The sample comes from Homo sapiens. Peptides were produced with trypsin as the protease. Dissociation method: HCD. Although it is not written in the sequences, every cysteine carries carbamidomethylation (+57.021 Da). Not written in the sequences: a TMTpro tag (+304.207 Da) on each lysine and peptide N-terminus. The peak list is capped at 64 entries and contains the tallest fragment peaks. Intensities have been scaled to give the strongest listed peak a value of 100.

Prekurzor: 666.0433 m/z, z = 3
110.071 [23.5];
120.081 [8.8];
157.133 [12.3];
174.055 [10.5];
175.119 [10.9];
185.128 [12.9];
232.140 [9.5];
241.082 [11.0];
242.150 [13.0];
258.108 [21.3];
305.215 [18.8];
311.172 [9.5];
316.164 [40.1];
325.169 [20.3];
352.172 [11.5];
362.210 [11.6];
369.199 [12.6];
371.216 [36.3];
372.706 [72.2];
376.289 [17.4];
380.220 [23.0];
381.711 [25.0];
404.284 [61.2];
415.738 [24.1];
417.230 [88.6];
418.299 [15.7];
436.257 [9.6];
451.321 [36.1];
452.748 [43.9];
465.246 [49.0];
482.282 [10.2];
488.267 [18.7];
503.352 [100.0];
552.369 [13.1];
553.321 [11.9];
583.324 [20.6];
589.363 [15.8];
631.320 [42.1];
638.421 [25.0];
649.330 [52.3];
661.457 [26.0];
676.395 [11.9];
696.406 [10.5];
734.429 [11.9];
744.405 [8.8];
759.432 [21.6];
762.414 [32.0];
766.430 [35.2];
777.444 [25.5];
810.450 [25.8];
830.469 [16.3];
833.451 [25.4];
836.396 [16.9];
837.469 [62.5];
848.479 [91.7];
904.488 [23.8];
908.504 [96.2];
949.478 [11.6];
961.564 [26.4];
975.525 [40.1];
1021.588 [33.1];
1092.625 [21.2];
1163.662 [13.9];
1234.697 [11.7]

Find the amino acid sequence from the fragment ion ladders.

A neutral mass of 1995.108 Da follows from the precursor at m/z 666.0433 with charge 3+.

y ions read from the C-terminal end; the starting point is water plus a proton (19.018):
y1 175.119: +156.101 = R
y2 232.140: +57.021 = G
y3 369.199: +137.059 = H
y4 482.282: +113.083 = L/I
y5 553.321: +71.039 = A
y7 766.430: +213.109 = a mass that would fit G + R, or N + V
y8 837.469: +71.039 = A
y9 908.504: +71.035 = A
y10 1021.588: +113.084 = L/I
y11 1092.625: +71.037 = A
y12 1163.662: +71.037 = A
y13 1234.697: +71.035 = A
Subtracting the last y ion from MH+: 761.42 = an unassigned stretch

Here is the b series, read from the N-terminus and starting from a proton (1.007):
b1 465.246: +464.239 = C(+57.02) with the terminal +304.21
b3 649.330: +184.084 = a mass that would fit P + S
b4 762.414: +113.084 = L/I
b5 833.451: +71.037 = A
b6 904.488: +71.037 = A
b7 975.525: +71.037 = A

Combined: C[184.084]LAAALAA[213.109]ALHGR. These steps give only the mass of each gap. L is written for L/I.

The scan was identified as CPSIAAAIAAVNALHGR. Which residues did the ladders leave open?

184.084: PS, 184.085 by calculation
213.109: VN, 213.111 by calculation
Its calculated mass is 1995.101 Da, and the precursor gives 1995.108.

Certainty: high, 99%
Identified fragments:
* 175.119 = y1
* 232.140 = y2
* 369.199 = y3
* 482.282 = y4
* 553.321 = y5
* 766.430 = y7
* 837.469 = y8
* 908.504 = y9
* 1021.588 = y10
* 1092.625 = y11
* 1163.662 = y12
* 1234.697 = y13
* 465.246 = b1
* 649.330 = b3
* 762.414 = b4
* 833.451 = b5
* 904.488 = b6
* 975.525 = b7
* 352.172 = y3-NH3
* 631.320 = b3-H2O
* 744.405 = b4-H2O
* 242.150 = internal AAV
* 110.071 = immonium H
* 305.215 = whole tag